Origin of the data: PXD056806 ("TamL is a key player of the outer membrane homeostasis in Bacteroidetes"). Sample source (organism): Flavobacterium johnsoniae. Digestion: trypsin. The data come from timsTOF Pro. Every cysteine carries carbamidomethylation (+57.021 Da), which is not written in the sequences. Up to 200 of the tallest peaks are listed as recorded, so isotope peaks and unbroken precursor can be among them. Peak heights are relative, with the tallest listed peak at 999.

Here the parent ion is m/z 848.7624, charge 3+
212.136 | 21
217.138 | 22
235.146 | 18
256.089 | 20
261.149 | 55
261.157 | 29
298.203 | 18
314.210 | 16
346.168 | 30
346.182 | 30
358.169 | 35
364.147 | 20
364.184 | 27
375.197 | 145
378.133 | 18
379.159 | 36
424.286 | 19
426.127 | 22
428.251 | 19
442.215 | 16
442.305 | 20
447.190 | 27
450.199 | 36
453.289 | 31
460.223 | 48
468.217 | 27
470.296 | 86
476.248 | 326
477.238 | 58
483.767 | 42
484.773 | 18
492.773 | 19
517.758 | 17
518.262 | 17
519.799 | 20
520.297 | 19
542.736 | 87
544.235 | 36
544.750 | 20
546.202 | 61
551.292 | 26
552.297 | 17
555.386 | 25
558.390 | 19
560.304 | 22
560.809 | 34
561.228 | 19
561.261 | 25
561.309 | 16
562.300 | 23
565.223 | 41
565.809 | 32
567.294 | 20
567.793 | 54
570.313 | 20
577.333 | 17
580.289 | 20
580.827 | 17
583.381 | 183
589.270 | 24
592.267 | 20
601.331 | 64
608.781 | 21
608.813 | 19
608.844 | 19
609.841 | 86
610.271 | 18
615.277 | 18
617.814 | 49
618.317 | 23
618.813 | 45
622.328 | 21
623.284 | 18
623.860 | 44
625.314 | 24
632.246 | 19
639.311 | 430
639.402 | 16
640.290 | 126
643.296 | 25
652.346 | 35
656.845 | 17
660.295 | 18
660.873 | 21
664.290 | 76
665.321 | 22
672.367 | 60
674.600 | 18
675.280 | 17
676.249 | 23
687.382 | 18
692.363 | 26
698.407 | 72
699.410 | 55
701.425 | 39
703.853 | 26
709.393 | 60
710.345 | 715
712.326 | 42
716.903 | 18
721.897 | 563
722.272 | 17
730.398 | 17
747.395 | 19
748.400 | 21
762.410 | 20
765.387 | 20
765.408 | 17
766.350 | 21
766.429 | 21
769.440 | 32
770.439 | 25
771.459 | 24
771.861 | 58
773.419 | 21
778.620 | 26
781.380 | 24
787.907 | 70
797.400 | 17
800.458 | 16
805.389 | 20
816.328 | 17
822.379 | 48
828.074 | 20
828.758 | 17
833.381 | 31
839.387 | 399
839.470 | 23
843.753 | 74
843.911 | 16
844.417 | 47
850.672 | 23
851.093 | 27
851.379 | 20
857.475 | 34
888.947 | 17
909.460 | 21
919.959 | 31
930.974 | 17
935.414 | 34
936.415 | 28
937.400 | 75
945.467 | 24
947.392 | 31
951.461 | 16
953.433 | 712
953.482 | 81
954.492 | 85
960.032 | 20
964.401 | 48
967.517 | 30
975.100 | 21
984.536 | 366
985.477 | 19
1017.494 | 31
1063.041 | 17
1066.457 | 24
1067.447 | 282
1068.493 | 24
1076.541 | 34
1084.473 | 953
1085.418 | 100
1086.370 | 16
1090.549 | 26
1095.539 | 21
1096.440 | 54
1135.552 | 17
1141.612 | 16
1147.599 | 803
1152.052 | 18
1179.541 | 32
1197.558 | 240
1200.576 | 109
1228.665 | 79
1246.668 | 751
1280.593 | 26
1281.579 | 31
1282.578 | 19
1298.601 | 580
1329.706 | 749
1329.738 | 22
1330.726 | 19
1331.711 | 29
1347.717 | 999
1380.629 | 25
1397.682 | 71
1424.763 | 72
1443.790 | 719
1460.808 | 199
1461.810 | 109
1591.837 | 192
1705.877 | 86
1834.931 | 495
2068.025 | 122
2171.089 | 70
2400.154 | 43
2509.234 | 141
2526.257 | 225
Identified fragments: 261.157 = y3 +GGK, 375.197 = y4 +N, 476.248 = y5 +T, 639.311 = y6 +Y, 710.345 = y7 +A, 839.387 = y8 +E, 953.433 = y9 +N, 1084.473 = y10 +M, 542.736 = y10^2, 1197.558 = y11 +I, 1298.601 = y12 +T, 1397.682 = y13 +V, 1152.052 = y21^2, 470.296 = b4, 583.381 = b5 +L, 698.407 = b6 +D, 769.440 = b7 +A, 984.536 = b9 +SQ, 492.773 = b9^2, 1147.599 = b10 +Y, 1246.668 = b11 +V, 1347.717 = b12 +T, 1460.808 = b13 +I, 1591.837 = b14 +M, 1705.877 = b15 +N, 1834.931 = b16 +E, 953.482 = b17^2 +A, 358.169 = y4-NH3, 935.414 = y9-H2O, 468.217 = y9-H2O^2, 1066.457 = y10-H2O, 1067.447 = y10-NH3, 1179.541 = y11-H2O, 1280.593 = y12-H2O, 1281.579 = y12-NH3, 1380.629 = y13-NH3, 771.861 = y14-H2O^2, 967.517 = b9-NH3, 483.767 = b9-H2O^2, 1228.665 = b11-H2O, 1329.706 = b12-H2O, 1443.790 = b13-NH3, 721.897 = b13-H2O^2, 787.907 = b14-NH3^2, 909.460 = b16-NH3^2, 1076.541 = b19-H2O^2, 442.305 = a4, 555.386 = a5, 314.210 = internal VTI, 346.182 = internal TIM, 364.184 = internal YVT, 379.159 = internal SQY, 450.199 = internal ASQY, 460.223 = internal TIMN, 699.410 = b6 iso1, 770.439 = b7 iso1, 936.415 = y9-H2O iso1, 1282.578 = y12-NH3 iso1, 1461.810 = b13 iso1
Assignment: KIDLLDASQYVTIMNEAYTNGGK
Posterior probability: 99%
Calculated mass: 2543.2578 Da; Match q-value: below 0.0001; From protein: TonB-linked outer membrane protein, SusC/RagA family (SAMN05444388_101374, A0A1M5GE35); Protein positions: 251-273; Protein's organism: Flavobacterium johnsoniae; Measured neutral mass: 2543.265 Da; Stretches of unproven order: K1-I2, D3-L4, S8-Q9, G21-K23